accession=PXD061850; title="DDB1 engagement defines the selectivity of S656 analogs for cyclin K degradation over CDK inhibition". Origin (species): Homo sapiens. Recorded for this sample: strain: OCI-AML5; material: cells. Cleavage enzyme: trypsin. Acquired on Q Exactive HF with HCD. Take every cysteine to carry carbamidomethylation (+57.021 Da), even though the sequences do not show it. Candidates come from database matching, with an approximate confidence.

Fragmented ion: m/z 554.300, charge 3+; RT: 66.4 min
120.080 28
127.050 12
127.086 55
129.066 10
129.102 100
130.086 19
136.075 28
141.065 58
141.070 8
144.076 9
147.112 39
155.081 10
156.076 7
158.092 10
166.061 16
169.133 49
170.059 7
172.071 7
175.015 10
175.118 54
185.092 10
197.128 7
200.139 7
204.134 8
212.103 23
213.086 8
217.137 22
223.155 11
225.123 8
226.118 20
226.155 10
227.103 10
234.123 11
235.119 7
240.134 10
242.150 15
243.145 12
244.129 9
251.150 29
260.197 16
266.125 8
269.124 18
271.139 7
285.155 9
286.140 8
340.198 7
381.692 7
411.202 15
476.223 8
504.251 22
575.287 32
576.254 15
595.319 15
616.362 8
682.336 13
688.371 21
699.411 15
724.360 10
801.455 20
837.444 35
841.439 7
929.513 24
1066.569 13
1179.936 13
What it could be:
1) (+26)-GGAGVQVHQLLAGSGGAR [probable, 90%]
Mods: an acetaldehyde adduct on the N-terminus; Calculated mass: 1659.8805 Da; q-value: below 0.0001; Species: Homo sapiens; Order not fixed by the main ion series: G1-G2, V5-V7, G13-A17
Peak assignments: 141.065 b(2), 158.092 y(1)-NH3, 175.118 y(1), 212.103 b(3), 242.150 LAG internal, 269.124 b(4), 285.155 GVQ internal, 504.251 y(6), 575.287 y(7), 595.319 b(7), 688.371 y(8), 801.455 y(9), 929.513 y(10), 1066.569 y(11)